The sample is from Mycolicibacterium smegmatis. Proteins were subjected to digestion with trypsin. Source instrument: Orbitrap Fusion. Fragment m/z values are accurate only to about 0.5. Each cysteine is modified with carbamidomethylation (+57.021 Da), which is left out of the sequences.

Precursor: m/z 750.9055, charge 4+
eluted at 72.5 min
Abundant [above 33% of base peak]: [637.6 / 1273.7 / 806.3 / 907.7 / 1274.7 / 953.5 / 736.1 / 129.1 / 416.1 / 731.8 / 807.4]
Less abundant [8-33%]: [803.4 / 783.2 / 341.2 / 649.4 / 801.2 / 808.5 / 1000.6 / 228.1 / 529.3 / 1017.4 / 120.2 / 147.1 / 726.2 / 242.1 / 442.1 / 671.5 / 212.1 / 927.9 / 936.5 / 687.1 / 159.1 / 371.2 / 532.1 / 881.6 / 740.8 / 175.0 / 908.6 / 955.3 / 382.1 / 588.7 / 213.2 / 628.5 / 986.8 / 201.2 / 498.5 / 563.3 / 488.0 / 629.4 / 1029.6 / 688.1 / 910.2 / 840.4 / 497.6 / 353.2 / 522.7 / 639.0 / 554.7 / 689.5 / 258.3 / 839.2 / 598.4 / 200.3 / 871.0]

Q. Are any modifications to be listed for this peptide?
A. Modifications to report: none.

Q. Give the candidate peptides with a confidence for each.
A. SSAGTKPATVETGAEIQVPLFINTGDRLK
Estimated probability: 99%
Runners-up: none close

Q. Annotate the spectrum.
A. imm(F) (120.2), y1-H2O (129.1), y1 (147.1), b2 (175.0), b3-H2O (228.1), y2-H2O (242.1), y3 (416.1), b6 (532.1), y11 2+ (637.6), y12 2+ (687.1), y6 (689.5), b9 (801.2), y7 (803.4), y16 2+ (907.7), y17 2+ (936.5), y18 2+ (986.8), b11 (1029.6), y11 (1273.7), y11 isotope (1274.7)

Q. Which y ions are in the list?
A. y1, y3, y6, y7, y11, y12, y16, y17 and y18.

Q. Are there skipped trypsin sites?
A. Number missed: 1, directly after R27.

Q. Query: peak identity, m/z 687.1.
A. The peak at m/z 687.1 belongs to y12 2+, i.e. the last 12 residues (VPLFINTGDRLK), charge 2+.

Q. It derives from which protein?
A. Elongation factor P (efp, A0QWR4), residues 145 to 173.